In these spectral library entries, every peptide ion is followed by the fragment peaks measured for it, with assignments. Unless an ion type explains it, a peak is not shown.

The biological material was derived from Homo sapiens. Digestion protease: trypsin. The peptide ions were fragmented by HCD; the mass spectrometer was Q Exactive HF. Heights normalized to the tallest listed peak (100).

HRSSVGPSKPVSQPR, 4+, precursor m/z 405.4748
234.6206	19	b4++
272.1721	19	y2+
312.6641	19	b6++
342.1956	28	y6++
487.2622	100	y4+
567.3032	17	b5+
586.3305	26	y5+
624.3212	46	b6+
683.3853	100	y6+
Probability correct: 0.99